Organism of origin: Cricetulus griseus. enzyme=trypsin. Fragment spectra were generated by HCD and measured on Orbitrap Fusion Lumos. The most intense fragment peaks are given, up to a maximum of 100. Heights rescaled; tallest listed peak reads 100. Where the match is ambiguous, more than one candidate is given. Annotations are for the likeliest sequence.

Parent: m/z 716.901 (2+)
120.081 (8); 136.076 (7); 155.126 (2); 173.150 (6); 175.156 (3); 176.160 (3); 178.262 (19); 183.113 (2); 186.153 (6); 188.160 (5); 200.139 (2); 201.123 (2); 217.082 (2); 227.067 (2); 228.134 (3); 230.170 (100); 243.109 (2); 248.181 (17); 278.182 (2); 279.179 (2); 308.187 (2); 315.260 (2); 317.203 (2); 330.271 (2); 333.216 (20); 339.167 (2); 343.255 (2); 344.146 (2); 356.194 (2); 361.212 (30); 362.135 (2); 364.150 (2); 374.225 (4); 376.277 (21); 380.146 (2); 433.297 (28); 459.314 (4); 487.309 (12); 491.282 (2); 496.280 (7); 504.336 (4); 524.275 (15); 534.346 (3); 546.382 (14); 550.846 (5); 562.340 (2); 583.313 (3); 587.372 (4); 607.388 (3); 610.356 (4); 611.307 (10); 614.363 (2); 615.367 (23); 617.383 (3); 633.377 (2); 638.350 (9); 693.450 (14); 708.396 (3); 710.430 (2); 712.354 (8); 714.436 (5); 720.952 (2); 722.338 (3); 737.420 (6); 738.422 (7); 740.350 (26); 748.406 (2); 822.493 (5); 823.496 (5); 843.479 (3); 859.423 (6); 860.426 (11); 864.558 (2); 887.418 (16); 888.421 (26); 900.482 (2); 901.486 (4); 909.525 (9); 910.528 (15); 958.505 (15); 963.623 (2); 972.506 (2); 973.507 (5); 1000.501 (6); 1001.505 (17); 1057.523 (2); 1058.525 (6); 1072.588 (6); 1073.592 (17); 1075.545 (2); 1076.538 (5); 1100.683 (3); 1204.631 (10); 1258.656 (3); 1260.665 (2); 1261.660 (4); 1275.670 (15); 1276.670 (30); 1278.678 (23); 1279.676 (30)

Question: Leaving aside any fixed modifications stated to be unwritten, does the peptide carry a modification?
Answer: Yes: a TMT 6/10/11-plex tag on the N-terminus and a TMT 6/10/11-plex tag on K8.

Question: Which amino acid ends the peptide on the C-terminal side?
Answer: Lysine (K).

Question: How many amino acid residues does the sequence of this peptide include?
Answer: 8 residues.

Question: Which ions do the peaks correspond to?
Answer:
ion	m/z
y1	376.277
y2	433.297
y3	546.382
y4	693.450
y5	822.493
y6	909.525
y7	1072.588
b1	361.212
b2	524.275
b3	611.307
b4	740.350
b5	887.418
b6	1000.501
b7	1057.523
b4-18	722.338
a1	333.216
a2	496.280
a3	583.313
a4	712.354
a5	859.423
a6	972.506
int. YSE-18	362.135
int. SEF	364.150
int. YSE	380.146
imm(F)	120.081
imm(Y)	136.076
whole tag	230.170
y5+i	823.496

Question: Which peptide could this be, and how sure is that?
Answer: (tmt)-MYSEFLGK(tmt) - very high, 99%
Apparently also in the isolation window: (tmt)-GFGFVYFQSHDAADK(tmt) [z=3] - b3 491.282, y3 562.340, y4 633.377, b4 638.350, b5 737.420, y5 748.406, b6 900.482